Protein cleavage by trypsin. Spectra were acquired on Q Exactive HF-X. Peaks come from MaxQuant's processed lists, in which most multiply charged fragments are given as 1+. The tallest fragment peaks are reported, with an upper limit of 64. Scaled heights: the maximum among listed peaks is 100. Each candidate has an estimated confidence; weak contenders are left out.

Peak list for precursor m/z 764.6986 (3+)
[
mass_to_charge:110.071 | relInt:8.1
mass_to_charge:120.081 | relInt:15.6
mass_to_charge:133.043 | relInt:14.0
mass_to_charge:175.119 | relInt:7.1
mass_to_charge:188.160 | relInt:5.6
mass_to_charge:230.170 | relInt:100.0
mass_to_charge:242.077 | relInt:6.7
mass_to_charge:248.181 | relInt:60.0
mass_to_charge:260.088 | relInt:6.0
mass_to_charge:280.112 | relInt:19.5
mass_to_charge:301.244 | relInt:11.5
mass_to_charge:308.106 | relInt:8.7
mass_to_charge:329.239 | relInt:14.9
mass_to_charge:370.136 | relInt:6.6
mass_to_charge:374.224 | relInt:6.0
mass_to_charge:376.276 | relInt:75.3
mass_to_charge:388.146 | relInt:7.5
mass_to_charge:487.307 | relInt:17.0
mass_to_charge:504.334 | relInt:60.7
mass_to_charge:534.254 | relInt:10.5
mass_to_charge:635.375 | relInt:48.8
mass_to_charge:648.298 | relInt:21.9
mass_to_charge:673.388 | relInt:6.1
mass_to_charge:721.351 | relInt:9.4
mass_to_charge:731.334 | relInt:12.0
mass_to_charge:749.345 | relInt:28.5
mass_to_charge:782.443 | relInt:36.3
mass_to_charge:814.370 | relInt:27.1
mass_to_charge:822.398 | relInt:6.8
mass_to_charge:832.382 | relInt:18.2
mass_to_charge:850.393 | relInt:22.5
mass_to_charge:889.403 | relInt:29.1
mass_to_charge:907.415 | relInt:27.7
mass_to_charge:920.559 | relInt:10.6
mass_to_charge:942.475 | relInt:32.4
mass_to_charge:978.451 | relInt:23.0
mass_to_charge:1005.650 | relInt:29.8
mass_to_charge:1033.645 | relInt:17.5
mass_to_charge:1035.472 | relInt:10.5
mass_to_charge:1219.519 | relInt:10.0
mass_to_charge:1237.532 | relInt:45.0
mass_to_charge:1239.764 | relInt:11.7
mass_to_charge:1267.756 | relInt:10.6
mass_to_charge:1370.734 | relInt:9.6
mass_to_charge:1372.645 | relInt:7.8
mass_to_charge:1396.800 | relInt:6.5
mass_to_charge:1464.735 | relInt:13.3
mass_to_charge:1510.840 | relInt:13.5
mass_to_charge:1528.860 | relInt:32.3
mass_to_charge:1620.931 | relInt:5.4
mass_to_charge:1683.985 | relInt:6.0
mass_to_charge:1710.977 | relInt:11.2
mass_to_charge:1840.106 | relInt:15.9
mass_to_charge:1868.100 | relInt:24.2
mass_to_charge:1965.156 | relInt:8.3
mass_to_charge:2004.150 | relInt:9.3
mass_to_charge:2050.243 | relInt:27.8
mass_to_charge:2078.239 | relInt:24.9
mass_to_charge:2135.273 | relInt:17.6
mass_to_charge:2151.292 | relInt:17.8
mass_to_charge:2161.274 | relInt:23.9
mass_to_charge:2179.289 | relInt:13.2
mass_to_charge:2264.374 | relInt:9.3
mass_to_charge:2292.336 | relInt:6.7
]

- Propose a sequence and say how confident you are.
    (+229.16)-GSC(+57.02)NTTGAGSDIC(+57.02)FMQK(+229.16) [confident]

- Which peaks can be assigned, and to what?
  {"376.28": "y1 +K(+229.16)", "504.33": "y2 +Q", "635.38": "y3 +M", "782.44": "y4 +F", "942.48": "y5 +C(+57.02)", "374.22": "b2 +(+229.16)-GS", "534.25": "b3 +C(+57.02)", "648.30": "b4 +N", "749.35": "b5 +T", "850.39": "b6 +T", "907.42": "b7 +G", "978.45": "b8 +A", "1035.47": "b9 +G", "1237.53": "b11 +SD", "487.31": "y2-NH3", "731.33": "b5-H2O", "832.38": "b6-H2O", "889.40": "b7-H2O", "1219.52": "b11-H2O", "721.35": "a5", "822.40": "a6", "242.08": "internal GSD-H2O", "260.09": "internal GSD", "280.11": "internal C(+57.02)F-CO", "308.11": "internal C(+57.02)F", "120.08": "immonium F", "133.04": "immonium C(cam)", "230.17": "intact tag"}

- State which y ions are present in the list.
  y1, y2, y3, y4 and y5.

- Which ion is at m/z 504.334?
  m/z 504.334 corresponds to y2, i.e. the last 2 residues (QK), charge 1+.

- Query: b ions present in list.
  b2, b3, b4, b5, b6, b7, b8, b9 and b11.

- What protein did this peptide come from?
  Plakophilin-1 (PKP1, Q13835), residues 133 to 149.